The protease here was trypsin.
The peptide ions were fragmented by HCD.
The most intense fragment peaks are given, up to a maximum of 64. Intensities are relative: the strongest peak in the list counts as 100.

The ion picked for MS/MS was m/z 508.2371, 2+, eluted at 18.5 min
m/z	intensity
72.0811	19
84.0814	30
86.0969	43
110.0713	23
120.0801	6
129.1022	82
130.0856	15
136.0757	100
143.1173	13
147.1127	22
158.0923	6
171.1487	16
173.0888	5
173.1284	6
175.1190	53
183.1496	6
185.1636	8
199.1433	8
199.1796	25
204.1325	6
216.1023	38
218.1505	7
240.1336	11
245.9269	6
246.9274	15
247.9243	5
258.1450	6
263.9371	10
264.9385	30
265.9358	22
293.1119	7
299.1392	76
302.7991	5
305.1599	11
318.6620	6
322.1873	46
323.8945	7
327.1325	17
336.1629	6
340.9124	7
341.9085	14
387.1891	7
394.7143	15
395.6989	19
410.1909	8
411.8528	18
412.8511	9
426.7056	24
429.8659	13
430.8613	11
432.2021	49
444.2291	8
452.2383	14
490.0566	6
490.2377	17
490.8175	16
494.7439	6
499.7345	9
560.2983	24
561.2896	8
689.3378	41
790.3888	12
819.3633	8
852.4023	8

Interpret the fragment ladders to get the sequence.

Precursor at m/z 508.2371 and 2+, hence neutral mass 1014.460 Da.

Reading from the C-terminal end, the y series starts at water plus a proton (19.018):
y1 175.1190: +156.1012 = R
y3 432.2021: +257.0831 = a gap consistent with C(+57.02) + P, or E + Q
y4 560.2983: +128.0962 = K
y5 689.3378: +129.0395 = E
y6 852.4023: +163.0645 = Y
From the final y ion to the full peptide (MH+): 163.06 = Y

From these steps alone: YYEK[gap 257.0831]R.

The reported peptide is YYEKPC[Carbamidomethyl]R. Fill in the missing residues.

257.0831 = PC[Carbamidomethyl] (calculated 257.083)
The whole peptide comes to 1014.459 Da, against 1014.460 measured.

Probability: 0.98
Annotation: 84.0814 = immonium K-NH3; 136.0757 = immonium Y; 158.0923 = y1-NH3; 175.1190 = y1; 299.1392 = a2; 327.1325 = b2; 426.7056 = y6++; 432.2021 = y3; 560.2983 = y4; 689.3378 = y5; 852.4023 = y6